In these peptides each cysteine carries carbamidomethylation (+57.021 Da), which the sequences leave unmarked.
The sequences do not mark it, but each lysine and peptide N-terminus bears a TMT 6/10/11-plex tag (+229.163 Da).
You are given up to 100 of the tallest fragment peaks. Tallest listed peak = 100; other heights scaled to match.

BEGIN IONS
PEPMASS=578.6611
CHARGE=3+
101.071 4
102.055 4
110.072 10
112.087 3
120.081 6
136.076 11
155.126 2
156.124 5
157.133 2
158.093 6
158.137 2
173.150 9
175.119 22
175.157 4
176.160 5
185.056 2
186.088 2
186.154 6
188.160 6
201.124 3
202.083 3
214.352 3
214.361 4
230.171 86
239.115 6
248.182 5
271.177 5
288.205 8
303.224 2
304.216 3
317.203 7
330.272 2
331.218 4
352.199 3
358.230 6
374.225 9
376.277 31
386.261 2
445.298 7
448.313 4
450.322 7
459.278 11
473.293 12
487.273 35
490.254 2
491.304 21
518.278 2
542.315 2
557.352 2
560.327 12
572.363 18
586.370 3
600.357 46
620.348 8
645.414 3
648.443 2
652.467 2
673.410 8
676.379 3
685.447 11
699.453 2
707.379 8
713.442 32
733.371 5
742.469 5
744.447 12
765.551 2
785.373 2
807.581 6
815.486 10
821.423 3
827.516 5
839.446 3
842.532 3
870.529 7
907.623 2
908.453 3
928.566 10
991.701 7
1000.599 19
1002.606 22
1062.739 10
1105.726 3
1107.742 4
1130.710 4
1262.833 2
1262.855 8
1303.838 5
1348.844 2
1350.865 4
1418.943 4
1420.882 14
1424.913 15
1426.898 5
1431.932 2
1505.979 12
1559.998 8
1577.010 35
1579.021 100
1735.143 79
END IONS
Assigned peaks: [(101.071, "immonium Q"), (102.055, "immonium E"), (230.171, "cleaved tag"), (358.230, "b1"), (376.277, "y1"), (459.278, "a2"), (473.293, "y2-H2O"), (487.273, "b2"), (491.304, "y2"), (572.363, "a3"), (600.357, "b3"), (620.348, "y3"), (685.447, "a4"), (707.379, "y4"), (713.442, "b4"), (821.423, "y5"), (908.453, "y6")]
Leading candidate: QELILSNSEDK, probability 99%
Monoisotopic mass: 1732.9613 Da | Error: +0.1 ppm | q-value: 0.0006 | Protein match: Coatomer subunit alpha (COPA, P53621) | Organism: Homo sapiens | Observed mass: 1732.961 Da

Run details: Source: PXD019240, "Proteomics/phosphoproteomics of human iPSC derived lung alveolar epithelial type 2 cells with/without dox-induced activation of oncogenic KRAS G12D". Organism(s): Homo sapiens. Sample details: strain: iPSC line with NKX2-1 GFP and SFTPC tdTomato reporters; material: iPSC-derived alveolar epithelial type 2 cells; genotype: doxycycline-inducible KRAS G12D in AAVS1; extract: whole proteome; tmt mix: doxycycline vs vehicle. Enzymatic digestion was performed using trypsin. MS/MS acquired on Q Exactive HF-X. Fragments with a clear isotope pattern were recalculated as singly charged ions.